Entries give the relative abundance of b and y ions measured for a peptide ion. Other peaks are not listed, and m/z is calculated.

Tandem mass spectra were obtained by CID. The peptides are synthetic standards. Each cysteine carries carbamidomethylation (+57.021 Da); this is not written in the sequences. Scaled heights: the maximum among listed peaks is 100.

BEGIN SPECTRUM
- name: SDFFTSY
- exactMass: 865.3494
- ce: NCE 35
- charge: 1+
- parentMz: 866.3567
# mz;Rel. Int. %;Ion
269.113;2;y2
350.135;12;b3
370.161;8;y3
497.203;24;b4
517.229;15;y4
598.251;59;b5
664.298;14;y5
685.283;100;b6
END SPECTRUM

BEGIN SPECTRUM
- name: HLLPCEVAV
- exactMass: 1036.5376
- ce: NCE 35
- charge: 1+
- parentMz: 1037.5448
# mz;Rel. Int. %;Ion
364.234;3;b3
577.265;2;y5
621.318;3;b5
674.318;81;y6
750.360;15;b6
787.402;45;y7
849.429;69;b7
900.486;2;y8
920.466;100;b8
END SPECTRUM

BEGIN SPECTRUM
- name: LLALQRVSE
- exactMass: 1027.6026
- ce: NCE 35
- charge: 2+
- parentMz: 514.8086
# mz;Rel. Int. %;Ion
148.060;1;y1
227.175;30;b2
235.092;26;y2
298.213;24;b3
334.161;3;y3
348.232;2;b6(2+)
366.206;3;y6(2+)
397.766;6;b7(2+)
401.725;13;y7(2+)
411.297;14;b4
441.282;14;b8(2+)
458.267;5;y8(2+)
490.262;18;y4
539.355;5;b5
618.321;39;y5
695.456;8;b6
731.405;30;y6
794.525;48;b7
802.442;100;y7
881.557;15;b8
915.526;3;y8
END SPECTRUM

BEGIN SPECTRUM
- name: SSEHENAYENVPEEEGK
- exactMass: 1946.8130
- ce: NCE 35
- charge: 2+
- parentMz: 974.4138
# mz;Rel. Int. %;Ion
462.219;12;y4
570.215;8;b5
684.258;8;b6
688.315;100;y6
689.810;35;y12(2+)
755.295;8;b7
787.383;8;y7
822.860;15;y14(2+)
872.850;15;b15(2+)
901.426;31;y8
918.359;12;b8
1030.469;19;y9
1047.401;15;b9
1161.444;12;b10
1193.532;23;y10
1260.513;100;b11
1264.569;8;y11
1378.612;15;y12
1615.651;4;b14
1744.693;8;b15
END SPECTRUM

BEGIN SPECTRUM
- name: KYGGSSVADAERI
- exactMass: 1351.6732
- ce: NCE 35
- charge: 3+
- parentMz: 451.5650
# mz;Rel. Int. %;Ion
132.102;1;y1
244.645;5;y4(2+)
288.203;9;y2
302.158;34;y5(2+)
337.677;100;y6(2+)
340.174;29;b7(2+)
375.693;66;b8(2+)
387.211;8;y7(2+)
406.208;2;b4
417.246;45;y3
430.727;4;y8(2+)
433.206;39;b9(2+)
468.725;22;b10(2+)
488.283;43;y4
493.241;1;b5
533.246;11;b11(2+)
580.273;16;b6
603.310;89;y5
611.297;35;b12(2+)
674.347;51;y6
679.341;68;b7
750.378;17;b8
773.415;1;y7
865.405;4;b9
END SPECTRUM

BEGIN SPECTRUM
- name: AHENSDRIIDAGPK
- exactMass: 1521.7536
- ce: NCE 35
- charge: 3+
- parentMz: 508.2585
# mz;Rel. Int. %;Ion
209.103;17;b2
226.598;2;b4(2+)
244.166;3;y2
301.187;1;y3
338.146;4;b3
372.224;48;y4
405.678;3;b7(2+)
435.264;10;y8(2+)
452.189;1;b4
462.220;3;b8(2+)
487.251;3;y5
492.777;2;y9(2+)
518.762;2;b9(2+)
536.293;2;y10(2+)
576.276;36;b10(2+)
593.315;16;y11(2+)
600.335;3;y6
640.305;7;b12(2+)
654.248;4;b6
657.836;100;y12(2+)
713.419;2;y7
726.365;3;y13(2+)
END SPECTRUM